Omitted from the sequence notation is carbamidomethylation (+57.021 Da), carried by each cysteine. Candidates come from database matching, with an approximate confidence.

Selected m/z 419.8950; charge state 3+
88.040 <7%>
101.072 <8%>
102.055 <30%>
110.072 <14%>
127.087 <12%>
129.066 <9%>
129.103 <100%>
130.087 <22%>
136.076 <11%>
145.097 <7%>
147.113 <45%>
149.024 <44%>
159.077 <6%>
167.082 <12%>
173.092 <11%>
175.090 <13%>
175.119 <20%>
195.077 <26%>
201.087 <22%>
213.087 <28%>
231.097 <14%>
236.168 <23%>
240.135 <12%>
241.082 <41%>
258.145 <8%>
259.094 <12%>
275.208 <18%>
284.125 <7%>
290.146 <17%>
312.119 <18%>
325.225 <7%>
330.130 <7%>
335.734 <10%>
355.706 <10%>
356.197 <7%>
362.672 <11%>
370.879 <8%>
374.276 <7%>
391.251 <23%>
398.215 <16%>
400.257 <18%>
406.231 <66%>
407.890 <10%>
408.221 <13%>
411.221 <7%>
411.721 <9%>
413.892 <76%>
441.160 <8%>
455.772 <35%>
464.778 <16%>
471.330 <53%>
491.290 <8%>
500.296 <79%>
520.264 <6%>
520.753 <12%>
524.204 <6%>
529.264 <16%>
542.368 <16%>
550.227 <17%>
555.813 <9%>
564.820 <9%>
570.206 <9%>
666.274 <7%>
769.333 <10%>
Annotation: 102.055 -> a1; 129.103 -> y1-H2O; 130.087 -> y1-NH3; 147.113 -> y1; 173.092 -> int(EA-CO); 201.087 -> int(EA); 231.097 -> a2; 236.168 -> y4^2; 240.135 -> int(EK-H2O); 241.082 -> b2-H2O; 258.145 -> int(EK); 259.094 -> b2; 275.208 -> y2; 312.119 -> b3-H2O; 325.225 -> int(PVK); 330.130 -> b3; 335.734 -> y6^2; 374.276 -> y3; 391.251 -> y7-H2O^2; 400.257 -> y7^2; 413.892 -> p-H2O^3; 441.160 -> b4-H2O; 455.772 -> y8-H2O^2; 464.778 -> y8^2; 471.330 -> y4; 491.290 -> y9-H2O^2; 500.296 -> y9^2; 542.368 -> y5; 555.813 -> y10-H2O^2; 564.820 -> y10^2; 570.206 -> b5-H2O; 769.333 -> b7-H2O
Proposed peptide: EEAEEKAPVKK
Probability: 0.99
Mods: none; Elemental formula: C54H92N14O20; Calculated mass: 1256.6612 Da; Protein: Nucleophosmin (NPM1, P06748); Location: 184-194; Species: Homo sapiens; Residues whose order the peaks leave open: none

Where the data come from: The specimen is from Homo sapiens. Conditions of this sample: material: glioblastoma cell line cells. Fragmentation type: HCD.